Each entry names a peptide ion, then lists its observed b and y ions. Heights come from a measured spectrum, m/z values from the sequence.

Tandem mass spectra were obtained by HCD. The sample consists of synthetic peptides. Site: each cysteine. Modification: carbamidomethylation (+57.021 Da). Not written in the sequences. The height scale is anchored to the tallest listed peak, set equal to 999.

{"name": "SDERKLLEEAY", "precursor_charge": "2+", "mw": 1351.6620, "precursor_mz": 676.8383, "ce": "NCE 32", "ions": {"182.081": [999, "y1"],"203.066": [272, "b2"],"253.118": [472, "y2"],"332.109": [164, "b3"],"365.198": [54, "b6 2+"],"382.161": [73, "y3"],"421.740": [73, "b7 2+"],"486.261": [218, "b8 2+"],"488.210": [145, "b4"],"511.287": [109, "y8 2+"],"550.783": [509, "b9 2+"],"575.809": [708, "y9 2+"],"586.301": [818, "b10 2+"],"616.305": [200, "b5"],"633.322": [73, "y10 2+"],"729.389": [418, "b6"],"842.473": [490, "b7"],"971.516": [581, "b8"],"1021.568": [436, "y8"],"1100.558": [418, "b9"],"1150.610": [145, "y9"],"1171.595": [164, "b10"]}}

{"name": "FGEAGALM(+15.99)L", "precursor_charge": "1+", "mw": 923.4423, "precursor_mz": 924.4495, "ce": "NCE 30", "ions": {"205.097": [110, "b2"],"279.137": [999, "y2"],"334.140": [300, "b3"],"392.221": [569, "y3"],"405.177": [190, "b4"],"462.198": [160, "b5"],"463.258": [70, "y4"],"520.280": [130, "y5"],"533.235": [559, "b6"],"591.317": [120, "y6"],"646.320": [380, "b7"],"793.355": [100, "b8"]}}

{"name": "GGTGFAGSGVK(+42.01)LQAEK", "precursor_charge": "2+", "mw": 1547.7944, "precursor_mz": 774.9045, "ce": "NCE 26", "ions": {"147.113": [60, "y1"],"216.098": [40, "b3"],"273.119": [70, "b4"],"276.155": [60, "y2"],"347.193": [170, "y3"],"420.188": [120, "b5"],"475.251": [180, "y4"],"491.225": [100, "b6"],"548.246": [20, "b7"],"565.314": [40, "y11 2+"],"588.335": [180, "y5"],"635.278": [30, "b8"],"638.848": [80, "y12 2+"],"667.359": [50, "y13 2+"],"717.883": [30, "y14 2+"],"746.394": [20, "y15 2+"],"758.441": [330, "y6"],"791.368": [20, "b10"],"857.509": [90, "y7"],"914.531": [350, "y8"],"961.474": [30, "b11"],"1001.563": [250, "y9"],"1058.584": [999, "y10"],"1074.558": [40, "b12"],"1129.621": [719, "y11"],"1202.616": [20, "b13"],"1276.690": [90, "y12"],"1333.711": [40, "y13"],"1402.696": [20, "b15"]}}

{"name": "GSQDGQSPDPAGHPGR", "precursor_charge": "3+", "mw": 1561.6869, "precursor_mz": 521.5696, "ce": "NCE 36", "ions": {"145.061": [80, "b2"],"175.119": [50, "y1"],"232.140": [20, "y2"],"233.630": [20, "y4 2+"],"262.140": [40, "y5 2+"],"273.119": [60, "b3"],"297.659": [40, "y6 2+"],"329.193": [490, "y3"],"346.185": [809, "y7 2+"],"388.146": [90, "b4"],"403.699": [80, "y8 2+"],"445.168": [20, "b5"],"452.225": [180, "y9 2+"],"466.252": [90, "y4"],"495.741": [170, "y10 2+"],"523.274": [320, "y5"],"588.281": [30, "y12 2+"],"594.311": [180, "y6"],"645.795": [30, "y13 2+"],"691.363": [999, "y7"],"806.390": [110, "y8"],"903.443": [220, "y9"],"990.475": [80, "y10"]}}

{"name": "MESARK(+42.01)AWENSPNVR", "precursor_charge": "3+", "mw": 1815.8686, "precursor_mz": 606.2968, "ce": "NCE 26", "ions": {"175.119": [20, "y1"],"261.090": [250, "b2"],"373.187": [20, "b6 2+"],"408.705": [80, "b7 2+"],"485.283": [360, "y4"],"501.745": [200, "b8 2+"],"566.266": [150, "b9 2+"],"572.315": [190, "y5"],"623.288": [80, "b10 2+"],"666.804": [30, "b11 2+"],"686.358": [500, "y6"],"699.865": [30, "y11 2+"],"735.384": [70, "y12 2+"],"745.366": [40, "b6"],"778.900": [999, "y13 2+"],"815.401": [280, "y7"],"816.403": [350, "b7"],"843.421": [490, "y14 2+"],"1001.480": [120, "y8"],"1002.483": [200, "b8"],"1131.525": [70, "b9"]}}

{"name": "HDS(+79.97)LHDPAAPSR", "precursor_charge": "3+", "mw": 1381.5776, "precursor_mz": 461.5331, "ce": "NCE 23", "ions": {"175.119": [30, "y1"],"180.106": [10, "y3 2+"],"253.093": [40, "b2"],"299.669": [579, "y6 2+"],"335.621": [270, "b5 2+"],"357.182": [70, "y7 2+"],"359.204": [170, "y3"],"393.134": [999, "b6 2+"],"420.091": [20, "b3"],"425.712": [50, "y8 2+"],"430.241": [150, "y4"],"441.661": [70, "b7 2+"],"477.179": [170, "b8 2+"],"482.254": [60, "y9 2+"],"501.278": [100, "y5"],"512.698": [70, "b9 2+"],"533.176": [10, "b4"],"565.753": [30, "y10 2+"],"598.331": [809, "y6"],"623.267": [40, "y11 2+"],"670.234": [60, "b5"],"713.358": [150, "y7"],"785.261": [220, "b6"]}}

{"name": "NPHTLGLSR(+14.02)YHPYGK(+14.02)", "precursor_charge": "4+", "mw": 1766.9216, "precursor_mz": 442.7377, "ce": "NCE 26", "ions": {"161.128": [10, "y1"],"212.103": [30, "b2"],"218.150": [60, "y2"],"239.637": [999, "y4 2+"],"349.162": [20, "b3"],"381.213": [200, "y3"],"402.552": [20, "y10 3+"],"430.895": [20, "b11 3+"],"440.247": [70, "y11 3+"],"473.930": [180, "y12 3+"],"478.266": [230, "y4"],"518.272": [70, "y8 2+"],"519.616": [370, "y13 3+"],"551.967": [100, "y14 3+"],"574.814": [40, "y9 2+"],"577.309": [30, "b10 2+"],"603.325": [270, "y10 2+"],"645.839": [60, "b11 2+"],"659.867": [70, "y11 2+"],"710.391": [90, "y12 2+"]}}